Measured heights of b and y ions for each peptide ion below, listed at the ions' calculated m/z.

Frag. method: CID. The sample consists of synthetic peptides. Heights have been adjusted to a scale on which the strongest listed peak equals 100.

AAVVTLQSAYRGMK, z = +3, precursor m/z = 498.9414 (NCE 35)
[
143.081 [1] "b2"
147.113 [1] "y1"
242.150 [6] "b3"
246.142 [1] "y4 2+"
278.153 [1] "y2"
327.673 [1] "y5 2+"
335.175 [1] "y3"
341.218 [3] "b4"
363.192 [1] "y6 2+"
406.708 [1] "y7 2+"
442.266 [2] "b5"
470.737 [3] "y8 2+"
527.279 [6] "y9 2+"
555.350 [1] "b6"
577.803 [21] "y10 2+"
580.825 [1] "b11 2+"
609.336 [1] "b12 2+"
627.337 [35] "y11 2+"
654.339 [1] "y5"
674.856 [1] "b13 2+"
676.871 [100] "y12 2+"
683.409 [1] "b7"
712.390 [5] "y13 2+"
725.376 [1] "y6"
770.441 [26] "b8"
812.408 [1] "y7"
841.478 [1] "b9"
940.467 [1] "y8"
1154.599 [1] "y10"
]

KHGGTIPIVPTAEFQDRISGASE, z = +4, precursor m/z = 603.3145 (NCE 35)
[
198.783 [3] "b6 3+"
231.134 [1] "b7 3+"
235.092 [38] "y2"
241.130 [1] "b5 2+"
266.161 [1] "b2"
297.672 [5] "b6 2+"
301.852 [1] "b9 3+"
306.130 [3] "y3"
323.183 [1] "b3"
334.203 [1] "b10 3+"
346.198 [4] "b7 2+"
360.188 [1] "y7 2+"
363.151 [11] "y4"
367.885 [1] "b11 3+"
380.204 [1] "b4"
391.564 [1] "b12 3+"
402.740 [9] "b8 2+"
417.701 [1] "y8 2+"
434.579 [1] "b13 3+"
450.183 [19] "y5"
452.274 [100] "b9 2+"
481.252 [2] "b5"
481.731 [2] "y9 2+"
483.601 [4] "b14 3+"
500.801 [2] "b10 2+"
526.288 [3] "b15 3+"
551.324 [3] "b11 2+"
555.265 [7] "y10 2+"
563.267 [7] "y6"
564.630 [7] "b16 3+"
586.843 [5] "b12 2+"
594.336 [51] "b6"
616.664 [20] "b17 3+"
619.786 [1] "y11 2+"
651.364 [22] "b13 2+"
654.358 [20] "b18 3+"
683.369 [81] "b19 3+"
691.389 [2] "b7"
702.376 [22] "b20 3+"
705.828 [3] "y13 2+"
719.368 [4] "y7"
754.355 [49] "y14 2+"
761.385 [3] "y22 3+"
788.928 [5] "b15 2+"
803.889 [4] "y15 2+"
804.473 [12] "b8"
834.395 [5] "y8"
846.441 [2] "b16 2+"
860.431 [2] "y16 2+"
903.541 [30] "b9"
908.957 [4] "y17 2+"
924.492 [30] "b17 2+"
962.454 [3] "y9"
965.499 [1] "y18 2+"
981.034 [20] "b18 2+"
1000.594 [1] "b10"
1016.023 [1] "y19 2+"
1024.550 [5] "b19 2+"
1044.534 [1] "y20 2+"
1053.061 [27] "b20 2+"
1088.579 [3] "b21 2+"
1101.641 [1] "b11"
1109.522 [1] "y10"
1141.574 [1] "y22 2+"
1172.679 [1] "b12"
1301.721 [1] "b13"
1309.602 [1] "y12"
]

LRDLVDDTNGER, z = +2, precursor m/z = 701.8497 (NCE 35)
[
270.192 [5] "b2"
304.162 [1] "y2"
346.154 [2] "y6 2+"
361.183 [4] "y3"
385.219 [18] "b3"
403.667 [1] "y7 2+"
414.217 [2] "b7 2+"
453.202 [4] "y8 2+"
475.226 [5] "y4"
498.303 [6] "b4"
509.744 [3] "y9 2+"
521.762 [1] "b9 2+"
550.273 [3] "b10 2+"
567.257 [1] "y10 2+"
576.274 [100] "y5"
597.372 [14] "b5"
614.794 [8] "b11 2+"
645.308 [12] "y11 2+"
691.301 [92] "y6"
712.399 [73] "b6"
806.328 [23] "y7"
827.426 [87] "b7"
905.396 [7] "y8"
928.473 [4] "b8"
1018.480 [17] "y9"
1042.516 [5] "b9"
1099.538 [4] "b10"
1133.507 [20] "y10"
1228.580 [22] "b11"
]

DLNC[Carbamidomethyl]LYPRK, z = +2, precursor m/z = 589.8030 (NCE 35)
[
229.118 [6] "b2"
282.169 [1] "y4 2+"
303.214 [5] "y2"
338.711 [1] "y5 2+"
343.161 [7] "b3"
400.267 [80] "y3"
418.726 [7] "y6 2+"
475.747 [79] "y7 2+"
503.192 [18] "b4"
532.289 [100] "y8 2+"
563.330 [76] "y4"
616.276 [10] "b5"
676.414 [42] "y5"
779.339 [13] "b6"
836.445 [33] "y6"
876.392 [1] "b7"
950.488 [19] "y7"
1032.493 [9] "b8"
1063.572 [1] "y8"
]